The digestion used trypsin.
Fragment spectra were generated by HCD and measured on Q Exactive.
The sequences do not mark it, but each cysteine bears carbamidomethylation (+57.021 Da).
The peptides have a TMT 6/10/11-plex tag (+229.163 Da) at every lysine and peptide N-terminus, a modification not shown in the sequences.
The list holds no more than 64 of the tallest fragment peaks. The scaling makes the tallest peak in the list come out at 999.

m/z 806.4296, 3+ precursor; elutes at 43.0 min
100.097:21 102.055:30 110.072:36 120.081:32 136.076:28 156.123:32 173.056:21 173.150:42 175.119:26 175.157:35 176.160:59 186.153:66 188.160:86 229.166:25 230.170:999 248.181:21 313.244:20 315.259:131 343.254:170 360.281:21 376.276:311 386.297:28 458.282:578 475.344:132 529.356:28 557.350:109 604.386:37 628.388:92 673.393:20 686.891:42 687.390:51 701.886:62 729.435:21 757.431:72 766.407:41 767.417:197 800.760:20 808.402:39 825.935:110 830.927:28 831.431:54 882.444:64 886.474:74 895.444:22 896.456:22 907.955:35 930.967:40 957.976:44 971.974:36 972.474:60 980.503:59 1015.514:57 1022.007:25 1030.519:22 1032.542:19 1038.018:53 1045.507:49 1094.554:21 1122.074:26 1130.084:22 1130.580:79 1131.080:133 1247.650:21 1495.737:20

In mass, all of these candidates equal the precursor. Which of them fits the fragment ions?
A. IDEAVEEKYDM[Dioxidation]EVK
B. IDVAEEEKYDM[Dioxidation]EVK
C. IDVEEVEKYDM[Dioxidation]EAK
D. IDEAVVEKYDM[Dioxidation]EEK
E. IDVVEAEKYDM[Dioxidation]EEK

Best fit: B
A count of matched b and y ions gives 19 for A, 23 for B, 7 for C, 7 for D and 7 for E.

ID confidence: good, 90%
Peak annotations:
Imm-E: 102.055
Imm-Y: 136.076
whole tag: 230.170
a1: 315.259
b1: 343.254
y1: 376.276
b2: 458.282
y2: 475.344
a3: 529.356
b3: 557.350
y3: 604.386
b4: 628.388
b8++: 686.891
b8++ isotope: 687.390
y7++: 701.886
a5: 729.435
b5: 757.431
y8++: 766.407
y4: 767.417
prec-NH3+++: 800.760
b10++: 825.935
y9++: 830.927
y9++ isotope: 831.431
y5: 882.444
b6: 886.474
y10++: 895.444
y11++: 930.967
b12++: 971.974
b12++ isotope: 972.474
y12++: 980.503
b7: 1015.514
y13++: 1038.018
y6: 1045.507